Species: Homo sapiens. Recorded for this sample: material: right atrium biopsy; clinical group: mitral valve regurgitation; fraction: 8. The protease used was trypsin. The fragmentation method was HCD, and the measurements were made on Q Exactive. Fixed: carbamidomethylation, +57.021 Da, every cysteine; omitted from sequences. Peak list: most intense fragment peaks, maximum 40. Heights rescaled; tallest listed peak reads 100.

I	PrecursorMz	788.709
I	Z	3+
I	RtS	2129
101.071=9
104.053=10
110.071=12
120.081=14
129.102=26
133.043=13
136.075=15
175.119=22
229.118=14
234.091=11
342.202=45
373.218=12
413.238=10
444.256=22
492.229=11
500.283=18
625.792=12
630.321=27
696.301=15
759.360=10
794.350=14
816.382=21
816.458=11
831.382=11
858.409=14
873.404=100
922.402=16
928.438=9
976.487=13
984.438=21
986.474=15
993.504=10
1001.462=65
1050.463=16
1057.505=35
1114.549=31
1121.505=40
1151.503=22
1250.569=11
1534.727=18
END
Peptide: EEVKEAYMGNVLQGGEGQ[Deamidated]APTR
Estimated confidence: high
Elemental formula: C99H158N28O37S
Calculated mass: 2363.1063 Da
Explained intensity: 54%
Cleavages seen: 10 of 21
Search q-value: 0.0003
From protein: Acetyl-CoA acetyltransferase, mitochondrial (ACAT1, P24752)
Location: 84-105
Order not fixed by the main ion series: E1-N10, G17-Q18, P20-T21
Peak labels: y1 = 175.119, y3 = 373.218, y4 = 444.256, y6 = 630.321, y7 = 759.360, y8 = 816.382, y9 = 873.404, y10 = 1001.462, y11 = 1114.549, b10 = 1151.503, b11 = 1250.569, b11++ = 625.792, y10-NH3 = 984.438, y10-H2O++ = 492.229, b7-H2O = 831.382, internal EV = 229.118, imm Q = 101.071, imm M = 104.053, imm Y = 136.075